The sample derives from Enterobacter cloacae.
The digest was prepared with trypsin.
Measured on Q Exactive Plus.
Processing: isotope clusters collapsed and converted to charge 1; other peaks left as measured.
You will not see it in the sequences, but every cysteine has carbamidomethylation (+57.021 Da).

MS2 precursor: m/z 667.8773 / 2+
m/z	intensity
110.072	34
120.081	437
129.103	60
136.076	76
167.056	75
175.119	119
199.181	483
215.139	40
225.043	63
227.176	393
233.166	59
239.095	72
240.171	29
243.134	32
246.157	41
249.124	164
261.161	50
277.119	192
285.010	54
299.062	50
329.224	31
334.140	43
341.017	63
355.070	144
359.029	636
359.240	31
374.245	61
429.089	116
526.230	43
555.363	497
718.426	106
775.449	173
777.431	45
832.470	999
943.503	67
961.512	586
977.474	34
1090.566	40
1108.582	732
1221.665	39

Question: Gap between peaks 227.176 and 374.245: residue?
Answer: It works out to 147.069, which fits phenylalanine (F) (residue mass 147.068).

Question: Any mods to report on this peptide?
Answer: None.

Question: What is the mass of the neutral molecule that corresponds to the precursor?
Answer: 1333.740 Da, found by subtracting 1.00728 from the m/z and multiplying the difference by 2.

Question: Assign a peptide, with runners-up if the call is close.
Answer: LLFEGGYPVLAR
Chance of being right: 99%
Alternatives: nothing close

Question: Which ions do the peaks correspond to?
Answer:
  120.081 Imm-F
  136.076 Imm-Y
  175.119 y(1)
  199.181 a(2)
  227.176 b(2)
  233.166 internal LF-28
  246.157 y(2)
  249.124 internal FE-28
  261.161 internal LF
  277.119 internal FE
  334.140 internal FEG
  359.240 y(3)
  374.245 b(3)
  555.363 y(5)
  718.426 y(6)
  775.449 y(7)
  832.470 y(8)
  943.503 y(9)-18
  961.512 y(9)
  1090.566 y(10)-18
  1108.582 y(10)
  1221.665 y(11)

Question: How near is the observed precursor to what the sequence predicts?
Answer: The expected m/z is 667.8770, making the error +0.5 ppm.

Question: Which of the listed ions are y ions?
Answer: y1, y2, y3, y5, y6, y7, y8, y9, y10 and y11.